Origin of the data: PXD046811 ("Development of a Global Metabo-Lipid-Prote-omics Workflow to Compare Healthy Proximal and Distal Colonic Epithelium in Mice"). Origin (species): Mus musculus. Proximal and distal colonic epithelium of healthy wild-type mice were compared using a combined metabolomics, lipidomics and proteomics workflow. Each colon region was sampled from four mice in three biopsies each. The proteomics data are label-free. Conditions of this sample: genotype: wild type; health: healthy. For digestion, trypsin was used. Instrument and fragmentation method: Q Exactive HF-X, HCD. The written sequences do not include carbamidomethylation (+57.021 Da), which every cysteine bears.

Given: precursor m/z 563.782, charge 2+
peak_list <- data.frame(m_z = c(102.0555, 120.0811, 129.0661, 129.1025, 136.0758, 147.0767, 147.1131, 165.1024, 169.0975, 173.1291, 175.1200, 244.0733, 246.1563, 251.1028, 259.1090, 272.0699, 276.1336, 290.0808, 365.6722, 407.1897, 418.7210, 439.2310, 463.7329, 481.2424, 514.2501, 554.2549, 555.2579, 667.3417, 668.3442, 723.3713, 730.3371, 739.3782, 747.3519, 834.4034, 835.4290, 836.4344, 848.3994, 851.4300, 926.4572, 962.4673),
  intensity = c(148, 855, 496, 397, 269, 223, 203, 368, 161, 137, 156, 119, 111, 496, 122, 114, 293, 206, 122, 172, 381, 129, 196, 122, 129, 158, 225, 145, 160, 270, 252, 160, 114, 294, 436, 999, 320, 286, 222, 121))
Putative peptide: FQQGTMSSLK
Estimated confidence: 90%
Modifications: none
Formula: C48H79N13O16S
Explained intensity: 31%
Bond coverage: 3 of 9
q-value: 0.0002
Protein: Mevalonate kinase (Mvk, Q9R008)
Location: 216-225
Protein's organism: Mus musculus
Residues the ladder does not order: F1-Q2, G4-L9
Fragment matches:
- 147.11: y1
- 723.37: y7
- 851.43: y8
- 276.13: b2
- 129.10: y1-H2O
- 834.40: y8-NH3
- 962.47: y9-NH3
- 481.24: y9-H2O++
- 259.11: b2-NH3
- 555.26: prec-NH3++
- 120.08: Imm-F